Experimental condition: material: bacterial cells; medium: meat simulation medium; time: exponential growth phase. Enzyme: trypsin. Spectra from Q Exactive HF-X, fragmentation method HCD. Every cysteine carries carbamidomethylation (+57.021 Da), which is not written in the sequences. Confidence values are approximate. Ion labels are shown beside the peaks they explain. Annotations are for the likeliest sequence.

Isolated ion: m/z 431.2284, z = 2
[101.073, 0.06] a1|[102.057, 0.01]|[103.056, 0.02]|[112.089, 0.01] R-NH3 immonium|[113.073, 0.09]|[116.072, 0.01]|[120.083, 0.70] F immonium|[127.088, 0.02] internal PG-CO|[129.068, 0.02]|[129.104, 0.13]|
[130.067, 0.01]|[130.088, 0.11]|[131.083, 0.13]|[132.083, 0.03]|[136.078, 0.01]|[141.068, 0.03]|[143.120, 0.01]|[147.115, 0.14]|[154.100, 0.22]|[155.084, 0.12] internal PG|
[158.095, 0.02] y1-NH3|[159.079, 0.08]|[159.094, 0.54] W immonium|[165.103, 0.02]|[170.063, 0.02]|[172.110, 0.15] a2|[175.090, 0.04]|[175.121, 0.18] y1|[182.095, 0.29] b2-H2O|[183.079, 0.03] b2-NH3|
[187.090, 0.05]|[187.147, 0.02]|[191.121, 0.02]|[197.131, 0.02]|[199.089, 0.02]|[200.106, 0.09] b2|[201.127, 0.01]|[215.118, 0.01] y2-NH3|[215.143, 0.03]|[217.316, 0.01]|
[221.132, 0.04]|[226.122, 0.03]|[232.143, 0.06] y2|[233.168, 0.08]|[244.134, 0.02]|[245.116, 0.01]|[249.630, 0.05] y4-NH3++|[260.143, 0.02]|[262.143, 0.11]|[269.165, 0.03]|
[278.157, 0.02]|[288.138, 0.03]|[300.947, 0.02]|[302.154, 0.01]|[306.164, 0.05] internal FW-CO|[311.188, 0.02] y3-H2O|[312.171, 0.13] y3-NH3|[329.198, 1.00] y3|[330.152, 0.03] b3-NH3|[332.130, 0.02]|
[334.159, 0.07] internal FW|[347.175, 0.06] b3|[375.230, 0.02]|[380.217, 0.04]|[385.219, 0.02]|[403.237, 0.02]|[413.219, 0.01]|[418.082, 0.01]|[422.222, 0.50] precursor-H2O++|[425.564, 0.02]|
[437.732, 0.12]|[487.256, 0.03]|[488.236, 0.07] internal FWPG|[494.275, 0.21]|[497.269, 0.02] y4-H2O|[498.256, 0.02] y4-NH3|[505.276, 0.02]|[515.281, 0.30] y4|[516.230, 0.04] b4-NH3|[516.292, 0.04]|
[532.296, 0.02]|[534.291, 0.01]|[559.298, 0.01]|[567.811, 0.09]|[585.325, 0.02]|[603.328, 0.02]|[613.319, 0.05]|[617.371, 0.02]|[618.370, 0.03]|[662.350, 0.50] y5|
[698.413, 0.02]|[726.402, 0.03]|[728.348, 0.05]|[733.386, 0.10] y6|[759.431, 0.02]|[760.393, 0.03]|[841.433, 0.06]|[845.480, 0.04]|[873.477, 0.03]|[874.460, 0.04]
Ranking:
1. QAFWPGR, 99%
Chemical formula: C41H56N12O9; Theoretical neutral mass: 860.4293 Da; Matched intensity: 64%; Backbone bonds with an ion: 6 of 6; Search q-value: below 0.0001; Taxon: Carnobacterium divergens; Observed mass: 860.442 Da
Another precursor seems to contribute: GTFLDRPMIDK (3+, m/z 431.57): y1 147.12, b2 159.08, y2 262.14, y3 375.23, y5 603.33, y6 759.43, y7 874.46